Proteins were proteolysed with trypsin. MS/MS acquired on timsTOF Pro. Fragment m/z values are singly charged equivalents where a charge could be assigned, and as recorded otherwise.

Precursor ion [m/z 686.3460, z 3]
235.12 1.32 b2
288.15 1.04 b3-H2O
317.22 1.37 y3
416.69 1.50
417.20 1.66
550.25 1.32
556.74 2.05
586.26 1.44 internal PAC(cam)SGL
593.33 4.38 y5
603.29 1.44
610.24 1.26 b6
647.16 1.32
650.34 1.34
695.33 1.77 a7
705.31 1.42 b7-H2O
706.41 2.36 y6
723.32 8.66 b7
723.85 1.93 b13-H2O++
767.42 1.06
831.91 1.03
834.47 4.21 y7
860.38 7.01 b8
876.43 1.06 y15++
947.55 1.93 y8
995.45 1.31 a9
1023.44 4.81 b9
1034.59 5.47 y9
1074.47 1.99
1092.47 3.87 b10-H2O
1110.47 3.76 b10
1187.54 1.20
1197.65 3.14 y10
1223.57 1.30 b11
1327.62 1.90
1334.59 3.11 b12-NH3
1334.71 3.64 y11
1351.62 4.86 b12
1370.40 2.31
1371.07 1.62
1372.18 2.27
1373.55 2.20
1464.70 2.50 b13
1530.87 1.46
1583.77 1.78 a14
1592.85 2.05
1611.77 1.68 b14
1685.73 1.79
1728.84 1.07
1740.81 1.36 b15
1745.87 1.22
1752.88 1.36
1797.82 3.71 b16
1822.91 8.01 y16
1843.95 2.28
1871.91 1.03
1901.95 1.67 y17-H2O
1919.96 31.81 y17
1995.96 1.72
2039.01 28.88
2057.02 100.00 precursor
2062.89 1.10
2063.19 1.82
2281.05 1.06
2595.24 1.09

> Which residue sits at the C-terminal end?
Lysine, i.e. K.

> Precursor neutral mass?
(m/z − 1.00728) × 3 = 2056.016 Da.

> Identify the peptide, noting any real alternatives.
HPAC(cam)SGLHYSLQLFEGLK, near certain